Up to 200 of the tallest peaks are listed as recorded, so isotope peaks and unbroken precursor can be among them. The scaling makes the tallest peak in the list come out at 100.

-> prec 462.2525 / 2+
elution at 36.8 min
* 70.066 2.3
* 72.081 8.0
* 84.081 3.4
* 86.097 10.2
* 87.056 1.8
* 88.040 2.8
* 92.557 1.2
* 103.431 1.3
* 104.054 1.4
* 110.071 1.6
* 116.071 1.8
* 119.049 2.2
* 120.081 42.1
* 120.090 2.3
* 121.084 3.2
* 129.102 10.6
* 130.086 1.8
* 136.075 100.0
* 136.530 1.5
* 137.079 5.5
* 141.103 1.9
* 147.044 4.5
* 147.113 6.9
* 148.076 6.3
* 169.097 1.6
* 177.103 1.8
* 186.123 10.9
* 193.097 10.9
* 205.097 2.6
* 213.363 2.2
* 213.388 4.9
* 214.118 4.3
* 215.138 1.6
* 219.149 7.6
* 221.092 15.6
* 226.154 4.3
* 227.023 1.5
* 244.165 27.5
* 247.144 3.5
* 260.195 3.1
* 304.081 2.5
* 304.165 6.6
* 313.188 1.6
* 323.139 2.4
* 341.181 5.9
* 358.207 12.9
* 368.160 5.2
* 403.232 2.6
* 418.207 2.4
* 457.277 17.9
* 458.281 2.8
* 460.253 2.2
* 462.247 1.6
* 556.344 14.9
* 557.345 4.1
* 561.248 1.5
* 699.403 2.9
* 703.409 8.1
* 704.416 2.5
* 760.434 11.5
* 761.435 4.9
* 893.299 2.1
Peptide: YGFVVNPK (confidence 99%)
Mods: none
Intensity explained: 84%
Peak annotations: imm. Y 136.075, imm. F 120.081, y2 244.165, y4 457.277, b2 221.092, y5 556.344, y3 358.207, y7 760.434, internal VN-CO 186.123, a2 193.097, y1-H2O 129.102, y6 703.409, imm. V 72.081, internal FV-CO 219.149, y1 147.113, internal GFV 304.165, y3-NH3 341.181, imm. Y isotope 137.079, b3 368.160, y7 isotope 761.435, internal VN 214.118, y2-H2O 226.154, y5 isotope 557.345, internal FV 247.144, imm. K-NH3 84.081, imm. F isotope 121.084, y4 isotope 458.281, internal GFVV 403.232, internal GF 205.097, y6 isotope 704.416, imm. P 70.066, internal FVVN 460.253, internal GF-CO 177.103, imm. N 87.056, y1-NH3 130.086, internal VVN 313.188

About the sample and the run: Taxon: Maribacter sp. MAR_2009_72. Experimental condition: strain: MAR_2009_72 (DSM 29384); material: cells; medium: HaHa_100V with 0.3 g/L casamino acids; treatment: galactose; dose: 2 g/L; time: harvest at OD600 0.25. Digestion of the proteins employed trypsin. Instrument: Q Exactive HF (fragmentation by HCD).